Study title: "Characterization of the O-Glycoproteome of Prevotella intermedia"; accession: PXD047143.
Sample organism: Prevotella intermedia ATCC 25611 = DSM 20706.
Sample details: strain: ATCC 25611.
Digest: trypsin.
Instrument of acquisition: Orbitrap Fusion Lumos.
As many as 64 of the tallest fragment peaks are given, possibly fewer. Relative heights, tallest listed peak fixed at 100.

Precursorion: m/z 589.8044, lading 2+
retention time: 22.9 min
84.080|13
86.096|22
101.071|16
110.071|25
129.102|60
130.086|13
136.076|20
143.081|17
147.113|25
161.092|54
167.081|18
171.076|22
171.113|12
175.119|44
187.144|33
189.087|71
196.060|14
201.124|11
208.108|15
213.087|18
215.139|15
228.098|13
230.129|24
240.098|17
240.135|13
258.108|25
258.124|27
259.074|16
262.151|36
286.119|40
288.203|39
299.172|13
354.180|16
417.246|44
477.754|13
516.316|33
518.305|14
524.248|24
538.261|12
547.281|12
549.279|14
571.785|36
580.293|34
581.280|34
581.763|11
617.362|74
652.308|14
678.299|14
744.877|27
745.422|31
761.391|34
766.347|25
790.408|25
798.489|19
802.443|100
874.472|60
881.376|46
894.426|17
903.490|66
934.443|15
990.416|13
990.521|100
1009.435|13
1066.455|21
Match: TSSTGQTVELR, probability 0.99
Modifications: none
Molecular formula: C47H83N15O20
Calculated monoisotopic mass: 1177.5939 Da
Observed mass: 1177.594 Da
Cleavage: one end was not made by the enzyme
Residues the ladder does not order: T1-S2
Fragment assignments:
L/I immonium 86.10
Q immonium 101.07
a2 161.09
b2-H2O 171.08
y1 175.12
b2 189.09
internal TV 201.12
b3-H2O 258.11
y2 288.20
y3 417.25
y4 516.32
y5 617.36
y6 745.42
y7 802.44
y8 903.49
y9 990.52